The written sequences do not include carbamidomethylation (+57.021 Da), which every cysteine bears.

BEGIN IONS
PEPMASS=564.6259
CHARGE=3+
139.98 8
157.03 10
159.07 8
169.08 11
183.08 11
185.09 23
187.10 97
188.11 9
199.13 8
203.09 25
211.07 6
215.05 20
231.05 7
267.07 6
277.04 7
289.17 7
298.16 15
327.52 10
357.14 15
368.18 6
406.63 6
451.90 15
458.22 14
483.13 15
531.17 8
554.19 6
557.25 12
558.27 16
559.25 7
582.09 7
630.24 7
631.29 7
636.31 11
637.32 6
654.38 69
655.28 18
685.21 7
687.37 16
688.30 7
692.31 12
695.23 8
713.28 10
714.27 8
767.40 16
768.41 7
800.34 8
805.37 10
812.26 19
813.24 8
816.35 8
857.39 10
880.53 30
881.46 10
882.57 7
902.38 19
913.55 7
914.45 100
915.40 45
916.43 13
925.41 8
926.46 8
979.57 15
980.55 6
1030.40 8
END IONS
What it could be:
1) TEDTEHVIIPVCLR(+10) | 99%
Modifications: a heavy SILAC label on R14; Elemental formula: C66[13C]6H120N16[15N]4O24S; Explained intensity: 38%; Bonds covered: 10 of 13; From protein: Ubiquitin carboxyl-terminal hydrolase 15 (USP15, Q9Y4E8); Protein positions: 559-572; Taxon: Homo sapiens; Measured neutral mass: 1690.856 Da
Peak labels: 185.09: y1; 203.09: a2; 231.05: b2; 298.16: y2; 357.14: b6(2+); 406.63: b7(2+); 458.22: y3; 531.17: y13(3+); 557.25: y4; 636.31: y5-H2O; 654.38: y5; 655.28: y5 isotope; 685.21: a6; 695.23: b6-H2O; 713.28: b6; 767.40: y6; 768.41: y6 isotope; 812.26: b7; 813.24: b7 isotope; 880.53: y7; 881.46: y7 isotope; 925.41: b8; 979.57: y8; 980.55: y8 isotope

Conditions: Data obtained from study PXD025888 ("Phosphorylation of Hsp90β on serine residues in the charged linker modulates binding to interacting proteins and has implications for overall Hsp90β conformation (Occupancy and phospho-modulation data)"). Sample origin: Homo sapiens. Note that the instrument was Orbitrap Fusion. MS2 resolution: low (0.5 m/z tolerance).